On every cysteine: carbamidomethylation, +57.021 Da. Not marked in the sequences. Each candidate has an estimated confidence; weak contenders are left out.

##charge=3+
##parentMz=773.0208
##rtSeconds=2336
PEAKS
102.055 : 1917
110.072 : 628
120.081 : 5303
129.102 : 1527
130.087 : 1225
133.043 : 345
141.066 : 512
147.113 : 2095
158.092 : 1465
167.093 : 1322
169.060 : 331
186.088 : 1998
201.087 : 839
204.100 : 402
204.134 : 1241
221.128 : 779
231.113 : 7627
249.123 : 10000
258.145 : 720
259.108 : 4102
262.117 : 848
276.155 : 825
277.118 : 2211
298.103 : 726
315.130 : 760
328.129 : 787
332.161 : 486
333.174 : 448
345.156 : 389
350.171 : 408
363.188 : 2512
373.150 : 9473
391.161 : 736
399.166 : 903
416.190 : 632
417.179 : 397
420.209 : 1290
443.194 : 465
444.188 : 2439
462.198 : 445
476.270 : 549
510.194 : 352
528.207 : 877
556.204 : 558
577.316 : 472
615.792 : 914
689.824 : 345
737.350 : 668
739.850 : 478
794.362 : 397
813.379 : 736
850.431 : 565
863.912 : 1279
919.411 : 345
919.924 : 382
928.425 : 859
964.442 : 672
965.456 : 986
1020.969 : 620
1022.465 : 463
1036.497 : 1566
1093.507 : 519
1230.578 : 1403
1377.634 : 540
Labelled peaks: -
Top candidate: not identified
Measured neutral mass: 2316.041 Da

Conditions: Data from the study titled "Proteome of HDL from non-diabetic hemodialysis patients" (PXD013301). The sample originates from Homo sapiens. The sample: material: HDL from plasma; clinical group: hemodialysis, non-diabetic. Proteolytic enzyme: trypsin. The instrument used was Q Exactive.